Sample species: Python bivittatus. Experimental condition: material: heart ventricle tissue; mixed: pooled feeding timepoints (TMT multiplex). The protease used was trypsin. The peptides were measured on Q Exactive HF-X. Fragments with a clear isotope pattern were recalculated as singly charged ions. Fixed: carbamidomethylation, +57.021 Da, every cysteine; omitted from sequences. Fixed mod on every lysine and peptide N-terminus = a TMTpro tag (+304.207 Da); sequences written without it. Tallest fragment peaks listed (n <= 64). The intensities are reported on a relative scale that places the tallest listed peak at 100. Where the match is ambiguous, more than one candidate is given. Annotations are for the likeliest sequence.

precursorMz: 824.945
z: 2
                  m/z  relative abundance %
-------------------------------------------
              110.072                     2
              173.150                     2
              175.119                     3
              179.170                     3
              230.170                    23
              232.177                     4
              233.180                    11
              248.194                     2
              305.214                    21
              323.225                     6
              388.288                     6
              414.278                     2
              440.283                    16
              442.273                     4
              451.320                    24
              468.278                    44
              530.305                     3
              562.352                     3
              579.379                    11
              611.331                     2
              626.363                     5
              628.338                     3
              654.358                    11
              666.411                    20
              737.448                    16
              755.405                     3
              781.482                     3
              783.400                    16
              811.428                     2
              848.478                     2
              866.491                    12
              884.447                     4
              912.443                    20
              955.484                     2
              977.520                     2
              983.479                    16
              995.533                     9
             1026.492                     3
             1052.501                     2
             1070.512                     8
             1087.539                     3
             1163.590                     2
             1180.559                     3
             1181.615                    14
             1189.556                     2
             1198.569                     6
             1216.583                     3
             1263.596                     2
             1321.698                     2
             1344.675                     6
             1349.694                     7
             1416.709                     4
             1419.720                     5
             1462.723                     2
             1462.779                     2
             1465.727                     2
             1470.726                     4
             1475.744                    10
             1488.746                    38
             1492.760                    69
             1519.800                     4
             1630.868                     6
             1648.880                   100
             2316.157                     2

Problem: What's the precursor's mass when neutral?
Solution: A neutral mass of 1647.875 Da follows from (m/z − 1.00728) × 2.

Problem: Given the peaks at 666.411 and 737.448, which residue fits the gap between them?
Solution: The match is alanine (A): gap 71.037, residue mass 71.037.

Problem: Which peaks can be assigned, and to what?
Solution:
| m/z | ion |
|---|---|
| 305.214 | intact tag |
| 440.283 | a1 |
| 451.320 | y1 |
| 468.278 | b1 |
| 562.352 | y2-NH3 |
| 579.379 | y2 |
| 626.363 | a2 |
| 654.358 | b2 |
| 666.411 | y3 |
| 737.448 | y4 |
| 755.405 | a3 |
| 783.400 | b3 |
| 848.478 | y5-H2O |
| 866.491 | y5 |
| 884.447 | a4 |
| 912.443 | b4 |
| 955.484 | a5 |
| 977.520 | y6-H2O |
| 983.479 | b5 |
| 995.533 | y6 |
| 1052.501 | b6-H2O |
| 1070.512 | b6 |
| 1180.559 | b7-H2O |
| 1181.615 | y7 |
| 1198.569 | b7 |
| 1648.880 | p |

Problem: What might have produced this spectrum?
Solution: YWEEASQK
ID confidence: near certain

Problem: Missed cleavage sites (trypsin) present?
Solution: It has none.

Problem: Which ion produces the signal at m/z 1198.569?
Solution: The peak at m/z 1198.569 comes from b7, that is, the first 7 residues (YWEEASQ), charge 1+.

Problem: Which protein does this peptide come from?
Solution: LIM domain only protein 7 isoform X3 (LMO7, A0A9F5IFL9), residues 892 to 899.